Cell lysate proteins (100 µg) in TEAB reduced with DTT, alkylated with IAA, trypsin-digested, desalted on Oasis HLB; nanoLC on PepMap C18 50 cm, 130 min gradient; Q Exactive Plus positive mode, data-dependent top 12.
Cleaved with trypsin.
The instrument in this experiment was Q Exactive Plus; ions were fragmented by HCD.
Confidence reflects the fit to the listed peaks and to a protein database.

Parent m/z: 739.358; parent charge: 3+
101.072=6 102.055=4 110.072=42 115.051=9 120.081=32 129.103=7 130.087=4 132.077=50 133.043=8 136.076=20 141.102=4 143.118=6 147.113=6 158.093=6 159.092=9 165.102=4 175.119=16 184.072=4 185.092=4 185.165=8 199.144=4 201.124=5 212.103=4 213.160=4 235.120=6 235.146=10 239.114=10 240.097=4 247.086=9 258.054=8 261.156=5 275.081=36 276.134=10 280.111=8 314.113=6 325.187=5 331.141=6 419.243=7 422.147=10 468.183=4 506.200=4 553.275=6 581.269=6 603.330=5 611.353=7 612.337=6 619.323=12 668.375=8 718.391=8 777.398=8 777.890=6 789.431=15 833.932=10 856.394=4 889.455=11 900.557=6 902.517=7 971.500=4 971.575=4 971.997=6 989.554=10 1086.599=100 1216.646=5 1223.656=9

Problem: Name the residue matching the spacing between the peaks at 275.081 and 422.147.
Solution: The distance between the peaks is 147.066, which fits the residue mass of phenylalanine (F), 147.068.

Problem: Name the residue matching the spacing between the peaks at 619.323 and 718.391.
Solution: A gap of 99.068 fits valine (V), residue mass 99.068.

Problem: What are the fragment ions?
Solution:
175.119,y1
419.243,y3
619.323,y5
718.391,y6
789.431,y7
902.517,y8
989.554,y9
1086.599,y10
1223.656,y11
612.337,y11^2+
777.398,y14^2+
833.932,y15^2+
971.500,y17^2+
275.081,b2
422.147,b3
158.093,y1-NH3
603.330,y11-H2O^2+
889.455,y16-NH3^2+
258.054,b2-NH3
247.086,a2
185.092,int(PS)
201.124,int(SI)
235.120,int(HP)
239.114,int(TH)
276.134,int(FQ)
468.183,int(NDTH)
101.072,imm. Q
102.055,imm. E
110.072,imm. H
120.081,imm. F
133.043,imm. C(cam)
971.997,y17^2+ isotope

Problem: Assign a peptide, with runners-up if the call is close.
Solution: {"NC(+57.02)FQLNDTHPSIAVAELMR": "very high"}

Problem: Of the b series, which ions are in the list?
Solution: b2 and b3.

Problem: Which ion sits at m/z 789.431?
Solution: Ion y7 is the peak at m/z 789.431: the last 7 residues (AVAELMR), charge 1+.

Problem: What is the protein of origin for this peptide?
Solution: Alpha-1,4 glucan phosphorylase (A1353_12515, A0A177MGW7, Methylomonas methanica), residues 332 to 350 (other genes whose proteins hold it: 5).